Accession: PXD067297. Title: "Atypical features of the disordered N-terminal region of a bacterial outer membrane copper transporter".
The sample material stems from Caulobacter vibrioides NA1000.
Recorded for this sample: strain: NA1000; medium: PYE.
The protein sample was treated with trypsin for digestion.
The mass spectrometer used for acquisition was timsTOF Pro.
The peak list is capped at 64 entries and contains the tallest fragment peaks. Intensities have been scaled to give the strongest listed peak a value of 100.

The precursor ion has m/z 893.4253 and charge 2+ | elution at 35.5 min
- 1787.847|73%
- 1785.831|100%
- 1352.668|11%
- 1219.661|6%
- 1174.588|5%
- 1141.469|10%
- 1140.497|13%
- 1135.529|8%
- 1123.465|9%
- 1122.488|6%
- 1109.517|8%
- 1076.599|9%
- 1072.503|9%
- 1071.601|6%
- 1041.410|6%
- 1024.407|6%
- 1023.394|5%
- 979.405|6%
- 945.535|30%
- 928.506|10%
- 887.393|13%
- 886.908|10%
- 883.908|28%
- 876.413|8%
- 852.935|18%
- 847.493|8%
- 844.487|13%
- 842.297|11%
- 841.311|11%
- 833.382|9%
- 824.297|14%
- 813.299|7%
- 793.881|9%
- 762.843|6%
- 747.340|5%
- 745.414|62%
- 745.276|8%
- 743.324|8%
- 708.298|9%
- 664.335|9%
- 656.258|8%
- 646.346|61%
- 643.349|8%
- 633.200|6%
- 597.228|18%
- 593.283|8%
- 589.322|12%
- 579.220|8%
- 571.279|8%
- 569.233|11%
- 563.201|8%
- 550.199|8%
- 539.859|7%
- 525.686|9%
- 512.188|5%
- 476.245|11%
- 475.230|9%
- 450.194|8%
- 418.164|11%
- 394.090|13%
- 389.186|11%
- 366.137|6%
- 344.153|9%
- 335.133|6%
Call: SGGMTYDQ[Deamidated]TVVGLDVSR, fairly high
Modified residues: deamidation on Q8
Formula: C74H120N20O29S
Precursor mass error: +6.1 ppm
Intensity explained: 45%
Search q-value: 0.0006
Order taken from the database: S1-T5, D7-Q8, D14-R17
Fragment assignments: 476.245 (y4) | 579.220 (b6-H2O) | 589.322 (y5) | 597.228 (b6) | 646.346 (y6) | 745.414 (y7) | 841.311 (b8) | 844.487 (y8) | 928.506 (y9-NH3) | 945.535 (y9) | 1023.394 (b10-H2O) | 1024.407 (b10-NH3) | 1041.410 (b10) | 1122.488 (b11-H2O) | 1123.465 (b11-NH3) | 1140.497 (b11) | 1352.668 (y12) | 1785.831 (parent)